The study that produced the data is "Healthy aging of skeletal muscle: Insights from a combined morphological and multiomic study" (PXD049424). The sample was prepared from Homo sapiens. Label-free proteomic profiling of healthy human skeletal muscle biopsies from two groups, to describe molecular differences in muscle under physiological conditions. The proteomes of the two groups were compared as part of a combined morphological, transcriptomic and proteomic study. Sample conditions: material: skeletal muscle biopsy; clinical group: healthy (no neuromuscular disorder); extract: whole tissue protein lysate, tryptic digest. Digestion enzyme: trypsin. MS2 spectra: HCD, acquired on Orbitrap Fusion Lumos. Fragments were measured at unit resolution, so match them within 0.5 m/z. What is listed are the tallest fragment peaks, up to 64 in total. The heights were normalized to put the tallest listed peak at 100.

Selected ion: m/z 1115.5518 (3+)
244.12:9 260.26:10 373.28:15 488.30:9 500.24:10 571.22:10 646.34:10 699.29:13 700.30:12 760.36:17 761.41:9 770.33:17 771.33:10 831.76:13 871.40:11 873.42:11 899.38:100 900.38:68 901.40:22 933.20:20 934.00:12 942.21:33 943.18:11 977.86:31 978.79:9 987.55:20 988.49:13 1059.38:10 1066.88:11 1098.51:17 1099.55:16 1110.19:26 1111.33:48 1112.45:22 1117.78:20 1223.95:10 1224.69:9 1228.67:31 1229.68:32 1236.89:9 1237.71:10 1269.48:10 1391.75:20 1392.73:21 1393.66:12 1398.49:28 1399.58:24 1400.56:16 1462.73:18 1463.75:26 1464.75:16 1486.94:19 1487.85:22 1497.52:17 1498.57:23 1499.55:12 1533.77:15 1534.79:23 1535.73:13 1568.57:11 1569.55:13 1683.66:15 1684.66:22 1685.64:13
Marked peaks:
899.38 b7
900.38 b7 iso1
1111.33 b9
942.21 b17++
1228.67 y11
977.86 b18++
1398.49 b12
1399.58 b12 iso1
1112.45 b9 iso1
1392.73 y12 iso1
987.55 y9
1391.75 y12
1117.78 y21++
1486.94 b27++
1462.73 y13
1497.52 b13
760.36 y7
770.33 b6
1098.51 y10-NH3
1683.66 b15
1533.77 y14
373.28 y3
831.76 y15++
699.29 b5
1569.55 b14 iso1
988.49 y9 iso1
1568.57 b14
1066.88 b29+++
871.40 a7
873.42 y8
571.22 b4
1059.38 b19++
1269.48 b11
1223.95 y23++
771.33 b6 iso1
260.26 y2
646.34 y6
1236.89 b22++
488.30 y4
761.41 y7 iso1
ID: [+27.9949]-QREEQAEPDGTEVADKAAYLQNLNSADLLK 0.90
Mods: formylation on the N-terminus | Mass error: +5.0 ppm | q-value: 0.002 | Taxon: Homo sapiens | Precursor neutral mass: 3343.634 Da | Order not shown by the fragments: Q1-E4, P8-D9, G10-T11, L20-Q21, S25-A26